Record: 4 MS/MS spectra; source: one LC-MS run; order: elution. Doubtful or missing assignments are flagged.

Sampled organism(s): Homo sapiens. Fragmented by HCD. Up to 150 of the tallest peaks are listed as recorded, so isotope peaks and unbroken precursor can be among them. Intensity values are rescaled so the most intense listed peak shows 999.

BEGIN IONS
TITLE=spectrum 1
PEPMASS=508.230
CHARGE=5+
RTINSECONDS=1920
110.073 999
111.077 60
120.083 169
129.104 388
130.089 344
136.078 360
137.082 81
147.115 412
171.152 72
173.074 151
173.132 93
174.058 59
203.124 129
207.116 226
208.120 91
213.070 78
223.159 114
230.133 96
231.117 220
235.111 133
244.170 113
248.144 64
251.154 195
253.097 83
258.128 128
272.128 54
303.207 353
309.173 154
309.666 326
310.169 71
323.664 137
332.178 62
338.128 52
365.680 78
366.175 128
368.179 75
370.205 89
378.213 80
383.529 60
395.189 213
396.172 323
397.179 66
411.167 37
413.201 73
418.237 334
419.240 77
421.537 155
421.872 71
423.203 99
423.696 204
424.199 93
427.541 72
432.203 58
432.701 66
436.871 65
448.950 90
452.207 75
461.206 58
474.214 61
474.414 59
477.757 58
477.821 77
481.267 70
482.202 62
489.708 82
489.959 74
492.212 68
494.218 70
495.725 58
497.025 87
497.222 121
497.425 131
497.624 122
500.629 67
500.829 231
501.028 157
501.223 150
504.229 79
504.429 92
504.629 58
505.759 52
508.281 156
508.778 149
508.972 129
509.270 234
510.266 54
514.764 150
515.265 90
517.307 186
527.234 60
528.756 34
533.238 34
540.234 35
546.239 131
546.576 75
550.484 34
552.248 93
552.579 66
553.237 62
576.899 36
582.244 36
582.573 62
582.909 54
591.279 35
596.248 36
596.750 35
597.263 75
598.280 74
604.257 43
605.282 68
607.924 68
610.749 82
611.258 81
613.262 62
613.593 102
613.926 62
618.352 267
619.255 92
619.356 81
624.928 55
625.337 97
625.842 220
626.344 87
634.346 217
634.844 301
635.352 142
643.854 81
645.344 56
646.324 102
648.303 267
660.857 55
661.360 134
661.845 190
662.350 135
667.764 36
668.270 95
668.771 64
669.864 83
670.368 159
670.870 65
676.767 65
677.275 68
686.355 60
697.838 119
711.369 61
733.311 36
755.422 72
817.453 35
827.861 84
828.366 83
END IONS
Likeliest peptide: QFHFHWGSTN[Deamidated]EHGSEHTVDGVK (70%); QFHFHWGSTNEHGSEHTVDGVK isolated at M+1 (20%)
A deamidated peptide is hard to tell from a heavier isotope of the unmodified one.
Fragment ions for the first candidate: imm(H) at 110.073, imm(H) 13C at 111.077, imm(F) at 120.083, y1-H2O+ at 129.104, y1-NH3+ at 130.089, y1+ at 147.115, a2+ at 248.144, b2-H2O+ at 258.128, b4-NH3++ at 272.128, y3+ at 303.207, y7++ at 378.213, b3-H2O+ at 395.189, b3-NH3+ at 396.172, b3-NH3+ 13C at 397.179, int EHGS at 411.167, b3+ at 413.201, y4+ at 418.237, y4+ 13C at 419.240, y14+++ at 504.229, prec-H2O^5 at 504.629, y10-H2O++ at 505.759, y10++ at 514.764, y10++ 13C at 515.265, y5+ at 517.307, y16+++ at 552.248, y16+++ 13C at 552.579, b10-H2O++ at 613.262, y6+ at 618.352, y6+ 13C at 619.356, y7+ at 755.422

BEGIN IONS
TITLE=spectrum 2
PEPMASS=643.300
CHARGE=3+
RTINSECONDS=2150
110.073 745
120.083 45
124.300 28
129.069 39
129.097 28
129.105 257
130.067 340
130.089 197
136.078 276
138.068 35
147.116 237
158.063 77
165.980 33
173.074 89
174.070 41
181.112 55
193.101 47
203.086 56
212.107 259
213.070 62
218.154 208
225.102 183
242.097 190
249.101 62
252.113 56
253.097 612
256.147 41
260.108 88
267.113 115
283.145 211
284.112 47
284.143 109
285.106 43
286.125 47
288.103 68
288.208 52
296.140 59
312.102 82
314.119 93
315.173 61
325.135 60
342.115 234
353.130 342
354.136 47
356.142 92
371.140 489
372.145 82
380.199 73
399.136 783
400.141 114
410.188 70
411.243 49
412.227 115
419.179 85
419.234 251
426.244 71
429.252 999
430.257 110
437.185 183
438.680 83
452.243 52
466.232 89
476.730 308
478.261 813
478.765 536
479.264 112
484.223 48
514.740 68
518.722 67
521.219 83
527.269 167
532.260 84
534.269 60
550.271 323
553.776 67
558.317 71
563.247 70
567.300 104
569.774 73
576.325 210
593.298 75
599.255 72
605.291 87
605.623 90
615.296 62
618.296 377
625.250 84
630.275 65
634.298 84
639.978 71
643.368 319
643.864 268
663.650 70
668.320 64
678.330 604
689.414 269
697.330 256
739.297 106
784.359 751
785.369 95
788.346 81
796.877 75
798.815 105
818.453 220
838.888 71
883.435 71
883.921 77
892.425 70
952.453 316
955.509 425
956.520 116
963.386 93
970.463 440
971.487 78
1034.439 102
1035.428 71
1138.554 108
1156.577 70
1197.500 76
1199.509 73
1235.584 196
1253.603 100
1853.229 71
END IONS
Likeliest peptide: [Acetyl]-SHNGPDHWHELFPNAK (99%)
Modifications: acetylation on the N-terminus | Theoretical neutral mass: 1926.8761 Da | Explained intensity: 32%
Fragment ions: imm(H) at 110.073, imm(F) at 120.083, y1-H2O+ at 129.105, y1-NH3+ at 130.089, y1+ at 147.116, y2+ at 218.154, b2-H2O+ at 249.101, b2+ at 267.113, int PNA at 283.145, y3-NH3+ at 315.173, int HEL at 380.199, y4-H2O+ at 411.243, y4-NH3+ at 412.227, y4+ at 429.252, y4+ 13C at 430.257, y8++ at 478.261, y8++ 13C at 478.765, y8++ 13C2 at 479.264, int HELF at 527.269, y5+ at 576.325, y6+ at 689.414, y7+ at 818.453, y8+ at 955.509, y8+ 13C at 956.520

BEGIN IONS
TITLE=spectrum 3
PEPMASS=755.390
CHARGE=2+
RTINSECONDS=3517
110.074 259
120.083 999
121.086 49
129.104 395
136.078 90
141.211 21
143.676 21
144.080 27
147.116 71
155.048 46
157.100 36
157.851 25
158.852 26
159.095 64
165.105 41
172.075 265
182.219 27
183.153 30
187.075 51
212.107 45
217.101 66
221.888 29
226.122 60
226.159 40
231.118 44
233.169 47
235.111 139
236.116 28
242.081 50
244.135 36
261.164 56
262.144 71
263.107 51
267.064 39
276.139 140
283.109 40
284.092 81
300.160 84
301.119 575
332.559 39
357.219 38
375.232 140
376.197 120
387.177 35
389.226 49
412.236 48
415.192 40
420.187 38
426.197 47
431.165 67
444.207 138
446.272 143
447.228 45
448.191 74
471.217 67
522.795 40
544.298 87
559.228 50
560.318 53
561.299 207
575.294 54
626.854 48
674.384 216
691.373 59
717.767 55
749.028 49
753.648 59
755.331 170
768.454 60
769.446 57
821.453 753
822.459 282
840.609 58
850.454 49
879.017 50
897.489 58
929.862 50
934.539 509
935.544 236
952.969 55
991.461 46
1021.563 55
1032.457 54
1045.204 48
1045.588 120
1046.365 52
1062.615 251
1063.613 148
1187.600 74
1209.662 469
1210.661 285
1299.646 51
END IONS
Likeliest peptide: NGEFQIFLDALDK (99%)
Modifications: none | Theoretical neutral mass: 1508.7511 Da | Explained intensity: 64%
Fragment ions: imm(F) at 120.083, imm(F) 13C at 121.086, y1-H2O+ at 129.104, a2+ at 144.080, y1+ at 147.116, b2-NH3+ at 155.048, b2+ at 172.075, int GE at 187.075, int IF-CO at 233.169, y2-H2O+ at 244.135, int IF at 261.164, y2+ at 262.144, int FQ at 276.139, b3-H2O+ at 283.109, b3-NH3+ at 284.092, int LDA at 300.160, b3+ at 301.119, y3-H2O+ at 357.219, y3+ at 375.232, int FQI at 389.226, int DALD at 415.192, b4-NH3+ at 431.165, y4+ at 446.272, int FLDA at 447.228, b4+ at 448.191, y9-H2O++ at 522.795, b5-NH3+ at 559.228, y5+ at 561.299, y6+ at 674.384, y7+ at 821.453, y7+ 13C at 822.459, y8+ at 934.539, y8+ 13C at 935.544, y10+ at 1209.662, y10+ 13C at 1210.661

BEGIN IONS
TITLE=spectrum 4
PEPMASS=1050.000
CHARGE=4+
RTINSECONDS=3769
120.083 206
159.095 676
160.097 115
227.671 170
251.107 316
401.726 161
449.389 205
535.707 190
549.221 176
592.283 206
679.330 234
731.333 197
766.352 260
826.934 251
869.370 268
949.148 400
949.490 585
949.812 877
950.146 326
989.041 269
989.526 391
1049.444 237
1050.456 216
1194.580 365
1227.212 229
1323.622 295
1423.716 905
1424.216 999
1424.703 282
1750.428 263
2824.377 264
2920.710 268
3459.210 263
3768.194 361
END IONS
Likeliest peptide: YWTYQGSFTTPPC[Carbamidomethyl]EEC[Carbamidomethyl]IVWLLLKEPMTVSSDQMAK isolated at M+1 (55%)
Fragment ions: imm(F) at 120.083, imm(W) at 159.095, imm(W) 13C at 160.097, y5+ at 592.283, y7+ at 766.352